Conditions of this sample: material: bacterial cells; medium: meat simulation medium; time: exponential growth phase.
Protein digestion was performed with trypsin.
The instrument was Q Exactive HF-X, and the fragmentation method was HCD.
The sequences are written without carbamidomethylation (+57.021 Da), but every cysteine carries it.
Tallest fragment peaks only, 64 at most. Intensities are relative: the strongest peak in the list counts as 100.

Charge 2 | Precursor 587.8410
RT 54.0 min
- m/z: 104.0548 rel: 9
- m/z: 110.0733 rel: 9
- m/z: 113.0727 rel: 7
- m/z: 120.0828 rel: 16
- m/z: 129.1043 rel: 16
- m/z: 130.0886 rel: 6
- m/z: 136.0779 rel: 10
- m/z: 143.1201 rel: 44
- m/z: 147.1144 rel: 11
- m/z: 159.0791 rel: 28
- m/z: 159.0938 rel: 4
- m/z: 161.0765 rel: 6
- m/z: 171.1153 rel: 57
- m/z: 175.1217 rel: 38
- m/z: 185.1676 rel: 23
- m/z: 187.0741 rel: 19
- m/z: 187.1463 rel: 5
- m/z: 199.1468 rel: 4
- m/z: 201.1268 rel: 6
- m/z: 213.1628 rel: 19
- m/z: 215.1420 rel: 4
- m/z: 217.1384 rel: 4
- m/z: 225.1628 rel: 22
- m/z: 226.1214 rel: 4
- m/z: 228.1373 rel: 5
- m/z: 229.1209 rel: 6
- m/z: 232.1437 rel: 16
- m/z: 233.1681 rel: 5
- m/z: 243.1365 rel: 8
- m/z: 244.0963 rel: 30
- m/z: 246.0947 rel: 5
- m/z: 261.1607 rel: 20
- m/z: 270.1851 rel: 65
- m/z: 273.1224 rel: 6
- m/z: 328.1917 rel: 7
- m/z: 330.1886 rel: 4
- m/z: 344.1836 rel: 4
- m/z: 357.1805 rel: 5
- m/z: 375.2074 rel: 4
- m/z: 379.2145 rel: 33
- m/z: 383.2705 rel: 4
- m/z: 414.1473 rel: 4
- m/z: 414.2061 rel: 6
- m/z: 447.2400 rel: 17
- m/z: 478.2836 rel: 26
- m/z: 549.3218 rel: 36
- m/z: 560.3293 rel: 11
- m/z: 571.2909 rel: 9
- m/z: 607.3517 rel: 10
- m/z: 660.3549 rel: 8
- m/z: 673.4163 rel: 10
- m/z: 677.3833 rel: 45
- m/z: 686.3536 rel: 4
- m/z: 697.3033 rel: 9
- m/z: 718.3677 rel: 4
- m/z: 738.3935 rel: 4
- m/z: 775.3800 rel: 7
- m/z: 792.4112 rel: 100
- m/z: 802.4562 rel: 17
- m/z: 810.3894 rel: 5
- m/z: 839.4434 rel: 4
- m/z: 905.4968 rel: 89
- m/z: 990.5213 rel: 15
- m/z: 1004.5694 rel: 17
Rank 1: GLVLDQAVFGR
Probability correct: 99%
Chemical formula: C53H87N15O15 | Theoretical neutral mass: 1173.6506 Da | Share of listed intensity explained: 64% | Backbone bonds with an ion: 9 of 10 | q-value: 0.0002 | Neutral mass: 1173.667 Da | Residues whose order the peaks leave open: G1-L2
Ions assigned: 792.4112 y7 | 905.4968 y8 | 270.1851 b3 | 171.1153 b2 | 677.3833 y6 | 143.1201 a2 | 175.1217 y1 | 549.3218 y5 | 379.2145 y3 | 478.2836 y4 | 185.1676 internal LV-28 | 213.1628 internal LV | 1004.5694 y9 | 120.0828 immonium F | 232.1437 y2 | 660.3549 y6-17 | 328.1917 internal VLD | 775.3800 y7-17 | 414.2061 internal DQAV | 229.1209 internal LD | 201.1268 internal LD-28 | 357.1805 internal LDQ | 375.2074 internal AVFG | 383.2705 b4
Apparently also in the isolation window: DAGMELLWNK/2 at m/z 588.80, with 147.1144 y1 | 187.0741 b2 | 244.0963 b3 | 261.1607 y2 | 447.2400 y3 | 560.3293 y4 | 673.4163 y5 | 802.4562 y6 | 990.5213 y8